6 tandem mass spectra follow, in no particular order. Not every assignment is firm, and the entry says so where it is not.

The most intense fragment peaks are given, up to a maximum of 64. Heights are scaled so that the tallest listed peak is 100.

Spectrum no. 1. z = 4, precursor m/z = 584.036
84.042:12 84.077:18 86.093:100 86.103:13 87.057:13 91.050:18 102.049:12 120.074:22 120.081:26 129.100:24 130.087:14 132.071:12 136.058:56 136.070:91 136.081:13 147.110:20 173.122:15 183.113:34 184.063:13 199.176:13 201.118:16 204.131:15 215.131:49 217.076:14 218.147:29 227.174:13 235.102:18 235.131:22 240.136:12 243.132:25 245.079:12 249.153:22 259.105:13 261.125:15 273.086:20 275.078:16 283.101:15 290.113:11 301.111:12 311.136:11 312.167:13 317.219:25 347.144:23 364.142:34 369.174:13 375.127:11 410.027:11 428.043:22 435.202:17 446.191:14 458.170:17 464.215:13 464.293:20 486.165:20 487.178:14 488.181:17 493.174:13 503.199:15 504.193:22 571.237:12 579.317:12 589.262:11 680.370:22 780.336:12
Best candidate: IEGNYGYILEVNC(cam)QTDFVAK (0.90)
Intensity explained: 15% | Protein match: Elongation factor Ts (tsf, A6T4X2) | Protein positions: 66-85 | Order not shown by the fragments: I1-E2, G3-Q14
Annotation: y2 (218.15); Imm-F (120.08); b2 (243.13); y3 (317.22); y6 (680.37); y4 (464.29); y1 (147.11); y1-NH3 (130.09); y5 (579.32)

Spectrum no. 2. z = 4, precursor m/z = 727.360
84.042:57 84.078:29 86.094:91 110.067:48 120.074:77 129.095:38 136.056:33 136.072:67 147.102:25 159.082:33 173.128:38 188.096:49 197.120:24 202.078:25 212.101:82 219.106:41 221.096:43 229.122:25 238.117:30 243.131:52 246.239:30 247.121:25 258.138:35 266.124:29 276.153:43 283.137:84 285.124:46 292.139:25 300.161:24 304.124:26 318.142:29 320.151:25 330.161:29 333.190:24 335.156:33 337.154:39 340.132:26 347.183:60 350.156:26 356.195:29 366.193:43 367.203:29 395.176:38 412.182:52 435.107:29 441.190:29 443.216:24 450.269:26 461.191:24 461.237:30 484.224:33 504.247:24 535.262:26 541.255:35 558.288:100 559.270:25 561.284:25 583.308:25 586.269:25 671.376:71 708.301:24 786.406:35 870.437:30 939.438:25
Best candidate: NTYGAFASLELAQHFVEQNDLPNAEK (0.60)
Annotation: y5 (558.29); Imm-L/I (86.09); y6 (671.38); int. PNAE (412.18); y2 (276.15); y7 (786.41); y5-NH3 (541.26); y4 (461.24); y15(2+) (870.44); y3-NH3 (330.16); b7-NH3 (708.30); int. FVEQ (504.25)

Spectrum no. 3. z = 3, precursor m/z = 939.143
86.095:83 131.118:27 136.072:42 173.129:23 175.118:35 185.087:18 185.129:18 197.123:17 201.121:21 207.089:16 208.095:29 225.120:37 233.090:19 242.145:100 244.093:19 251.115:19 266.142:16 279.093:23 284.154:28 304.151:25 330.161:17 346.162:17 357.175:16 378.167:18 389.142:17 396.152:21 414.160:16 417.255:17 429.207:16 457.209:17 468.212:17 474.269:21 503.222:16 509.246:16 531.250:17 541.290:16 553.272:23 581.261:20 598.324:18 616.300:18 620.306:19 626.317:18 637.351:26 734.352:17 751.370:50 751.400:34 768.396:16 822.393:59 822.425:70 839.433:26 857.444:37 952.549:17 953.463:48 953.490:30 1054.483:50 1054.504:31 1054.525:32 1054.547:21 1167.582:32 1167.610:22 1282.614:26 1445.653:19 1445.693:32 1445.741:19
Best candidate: LQLADGSTALVTTVYDLTMANYGLER (0.90)
Intensity explained: 39% | Order not shown by the fragments: L1-D5, S7-A9, L10-V14, N21-Y22, G23-E25
Annotation: Imm-L/I (86.10); y7 (822.43); y6 (751.37); y8 (953.46); b2-NH3 (225.12); b9 (857.44); y1 (175.12); y10 (1167.58); y9 (1054.50); b10-NH3 (953.49); b9-H2O (839.43); y11 (1282.61); y4 (474.27); int. ADG (244.09); y12 (1445.65); y5-NH3 (620.31); b6 (598.32); int. VYD (378.17); y6-NH3 (734.35); b5 (541.29); b8-H2O (768.40)

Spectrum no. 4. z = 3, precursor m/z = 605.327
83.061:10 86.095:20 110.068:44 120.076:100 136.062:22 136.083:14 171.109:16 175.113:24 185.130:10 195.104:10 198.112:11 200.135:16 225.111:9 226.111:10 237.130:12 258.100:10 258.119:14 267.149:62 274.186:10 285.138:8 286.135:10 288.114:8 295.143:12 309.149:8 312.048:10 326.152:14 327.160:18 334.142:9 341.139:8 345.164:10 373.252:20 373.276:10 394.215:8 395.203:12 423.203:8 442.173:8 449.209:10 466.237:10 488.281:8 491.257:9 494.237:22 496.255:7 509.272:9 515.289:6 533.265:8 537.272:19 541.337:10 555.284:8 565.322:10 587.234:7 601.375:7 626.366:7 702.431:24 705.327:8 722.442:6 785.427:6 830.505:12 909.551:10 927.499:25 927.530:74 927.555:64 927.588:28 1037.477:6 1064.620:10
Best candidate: FFVAADVHPQTLDVVR (0.90)
Intensity explained: 21% | Protein match: Glycine dehydrogenase (decarboxylating) (gcvP, A6TDR5) | Protein positions: 173-188 | Order not shown by the fragments: A4-H8, P9-T11, V15-R16
Annotation: y8 (927.53); a2 (267.15); y3 (373.25); Imm-L/I (86.10); b2 (295.14); y2 (274.19); b3 (394.22); y4 (488.28); y5 (601.38)

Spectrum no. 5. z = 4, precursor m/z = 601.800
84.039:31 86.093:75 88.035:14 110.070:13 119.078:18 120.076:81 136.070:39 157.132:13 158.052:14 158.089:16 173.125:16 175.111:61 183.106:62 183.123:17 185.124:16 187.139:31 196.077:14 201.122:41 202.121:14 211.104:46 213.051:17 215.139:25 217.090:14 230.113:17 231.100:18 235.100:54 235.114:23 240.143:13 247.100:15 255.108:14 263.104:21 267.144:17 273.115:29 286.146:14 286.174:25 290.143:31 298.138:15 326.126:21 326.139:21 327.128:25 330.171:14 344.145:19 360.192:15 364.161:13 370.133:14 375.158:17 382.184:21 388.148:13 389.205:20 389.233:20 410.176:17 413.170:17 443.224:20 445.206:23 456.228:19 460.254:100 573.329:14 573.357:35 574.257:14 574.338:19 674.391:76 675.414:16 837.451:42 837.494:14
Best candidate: EVDFFSIGTNDLTQYTLAVDR (0.90)
Intensity explained: 27% | Order not shown by the fragments: E1-D3, F4-Q14, A18-V19, D20-R21
Annotation: y4 (460.25); y6 (674.39); b2-H2O (211.10); y7 (837.45); a2 (201.12); y2 (290.14); y2-NH3 (273.12); b3-H2O (326.14); y4-NH3 (443.22); b3 (344.15); y5 (573.33); int. GTND (388.15)

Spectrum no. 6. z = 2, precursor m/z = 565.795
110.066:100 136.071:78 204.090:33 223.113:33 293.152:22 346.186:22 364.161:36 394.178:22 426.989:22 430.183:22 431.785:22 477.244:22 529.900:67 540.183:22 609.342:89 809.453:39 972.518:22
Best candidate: ASYSLPEHVK (0.90)
Intensity explained: 31% | Protein match: Hsp20 family protein (FME62_10195, A0A9Q7DCB0) | Protein positions: 107-116 | Order not shown by the fragments: A1-S2, S4-L5, P6-K10
Annotation: y5 (609.34); y7 (809.45); int. PEH (364.16); int. LPEH (477.24); y8 (972.52)

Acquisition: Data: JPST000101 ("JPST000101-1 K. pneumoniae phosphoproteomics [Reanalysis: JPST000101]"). The sample was obtained from Klebsiella pneumoniae. Enzymatic digestion was performed using trypsin. The spectra were recorded on TripleTOF 5600.